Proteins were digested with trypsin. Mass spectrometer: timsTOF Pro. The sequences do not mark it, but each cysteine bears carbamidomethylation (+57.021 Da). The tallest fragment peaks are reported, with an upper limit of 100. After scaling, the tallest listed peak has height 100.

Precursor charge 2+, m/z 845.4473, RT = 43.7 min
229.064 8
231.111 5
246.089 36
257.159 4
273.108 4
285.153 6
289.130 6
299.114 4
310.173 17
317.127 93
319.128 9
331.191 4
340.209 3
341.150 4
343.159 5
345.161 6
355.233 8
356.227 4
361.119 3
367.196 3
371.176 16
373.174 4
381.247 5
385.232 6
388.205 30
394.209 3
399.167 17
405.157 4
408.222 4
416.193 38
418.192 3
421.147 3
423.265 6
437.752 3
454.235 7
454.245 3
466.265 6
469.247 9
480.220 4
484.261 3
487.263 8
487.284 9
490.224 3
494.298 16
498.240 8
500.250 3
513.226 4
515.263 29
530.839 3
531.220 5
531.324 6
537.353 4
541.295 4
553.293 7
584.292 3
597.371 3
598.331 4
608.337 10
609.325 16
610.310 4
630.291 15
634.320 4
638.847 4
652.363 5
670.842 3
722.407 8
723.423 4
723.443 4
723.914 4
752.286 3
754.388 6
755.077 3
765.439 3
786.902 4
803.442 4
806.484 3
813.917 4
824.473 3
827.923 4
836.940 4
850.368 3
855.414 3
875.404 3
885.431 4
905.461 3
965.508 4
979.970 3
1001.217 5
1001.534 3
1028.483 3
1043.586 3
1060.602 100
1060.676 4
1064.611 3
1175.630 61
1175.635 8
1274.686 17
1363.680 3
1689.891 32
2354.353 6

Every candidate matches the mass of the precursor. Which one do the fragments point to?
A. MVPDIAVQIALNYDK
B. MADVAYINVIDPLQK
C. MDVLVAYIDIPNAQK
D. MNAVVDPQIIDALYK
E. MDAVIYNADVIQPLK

The answer is D. Totals of matched b and y ions: 0 for A, 0 for B, 1 for C, 14 for D and 1 for E.

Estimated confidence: 0.98
Annotated peaks: 229.064 -> b(2)-NH3, 246.089 -> b(2), 285.153 -> int NAV, 289.130 -> a(3), 299.114 -> b(3)-H2O, 310.173 -> y(2), 317.127 -> b(3), 355.233 -> int QII, 399.167 -> b(4)-NH3, 416.193 -> b(4), 423.265 -> y(3), 494.298 -> y(4), 498.240 -> b(5)-NH3, 515.263 -> b(5), 609.325 -> y(5), 630.291 -> b(6), 722.407 -> y(6), 836.940 -> precursor-NH3²⁺, 855.414 -> b(8), 1043.586 -> y(9)-NH3, 1060.602 -> y(9), 1175.630 -> y(10), 1274.686 -> y(11), 1363.680 -> b(13)-NH3, 1689.891 -> precursor